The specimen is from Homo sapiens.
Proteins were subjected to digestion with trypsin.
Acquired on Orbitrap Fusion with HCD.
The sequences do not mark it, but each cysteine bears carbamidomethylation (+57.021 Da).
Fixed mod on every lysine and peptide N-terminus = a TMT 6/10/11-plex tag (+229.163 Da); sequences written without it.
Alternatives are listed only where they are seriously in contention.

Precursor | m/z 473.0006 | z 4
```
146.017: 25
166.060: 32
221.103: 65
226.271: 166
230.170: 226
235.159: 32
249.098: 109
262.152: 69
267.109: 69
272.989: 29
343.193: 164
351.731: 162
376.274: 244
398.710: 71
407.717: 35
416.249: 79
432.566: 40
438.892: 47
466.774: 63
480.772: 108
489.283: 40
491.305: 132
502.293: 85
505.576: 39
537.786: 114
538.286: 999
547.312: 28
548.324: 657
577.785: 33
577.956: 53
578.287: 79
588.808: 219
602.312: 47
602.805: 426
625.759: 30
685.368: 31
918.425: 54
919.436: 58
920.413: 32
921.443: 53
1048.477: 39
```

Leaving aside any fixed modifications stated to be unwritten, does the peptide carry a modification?
No, there is none to report.

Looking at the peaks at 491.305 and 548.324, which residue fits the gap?
The two peaks differ by 57.019; this matches glycine (G), residue mass 57.021.

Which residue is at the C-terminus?
That is lysine (K).

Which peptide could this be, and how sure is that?
KDEEDEHGDK (confidence 0.99)

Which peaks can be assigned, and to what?
376.274 → y1 +K
491.305 → y2 +D
548.324 → y3 +G
343.193 → y4^2 +H
407.717 → y5^2 +E
351.731 → b2^2 +KD
416.249 → b3^2 +E
480.772 → b4^2 +E
538.286 → b5^2 +D
602.805 → b6^2 +E
398.710 → y5-H2O^2
249.098 → int. EH-H2O
267.109 → int. EH
230.170 → intact tag

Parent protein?
Probable ATP-dependent RNA helicase DDX23 (DDX23, Q9BUQ8), residues 126 to 135.

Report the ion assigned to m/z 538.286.
What appears at m/z 538.286 is b5^2, namely the first 5 residues (KDEED), charge 2+.

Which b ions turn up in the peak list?
b2, b3, b4, b5 and b6.